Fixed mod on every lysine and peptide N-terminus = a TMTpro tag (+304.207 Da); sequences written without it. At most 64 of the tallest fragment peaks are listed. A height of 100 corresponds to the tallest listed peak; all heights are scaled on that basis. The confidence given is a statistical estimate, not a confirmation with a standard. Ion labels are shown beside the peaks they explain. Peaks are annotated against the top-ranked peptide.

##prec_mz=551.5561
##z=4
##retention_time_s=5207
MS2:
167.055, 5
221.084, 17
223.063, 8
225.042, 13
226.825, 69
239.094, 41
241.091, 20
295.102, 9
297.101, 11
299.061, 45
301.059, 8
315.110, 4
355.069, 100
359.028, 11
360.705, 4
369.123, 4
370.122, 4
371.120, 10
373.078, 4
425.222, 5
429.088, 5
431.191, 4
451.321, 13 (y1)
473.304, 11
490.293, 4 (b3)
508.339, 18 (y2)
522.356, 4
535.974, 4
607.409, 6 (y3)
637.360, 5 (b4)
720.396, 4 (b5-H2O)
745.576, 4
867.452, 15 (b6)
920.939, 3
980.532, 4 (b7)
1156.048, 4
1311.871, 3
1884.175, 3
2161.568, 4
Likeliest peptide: AGGFTEIPGEFWVGK (probable)
Theoretical neutral mass: 2202.1970 Da
Precursor error: -0.8 ppm
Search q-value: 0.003
Protein: Maltoporin (lamB, Q6MNL8)
Organism: Bdellovibrio bacteriovorus

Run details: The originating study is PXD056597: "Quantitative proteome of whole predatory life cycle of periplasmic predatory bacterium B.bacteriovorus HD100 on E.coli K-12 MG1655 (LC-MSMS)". The sample under study is from Bdellovibrio bacteriovorus HD100. Experimental condition: strain: HD100 and K-12 MG1655; material: cell pellet; genotype: wild type; medium: Ca/HEPES buffer. Proteins were digested with trypsin. Mass spectrometer: Orbitrap Fusion Lumos.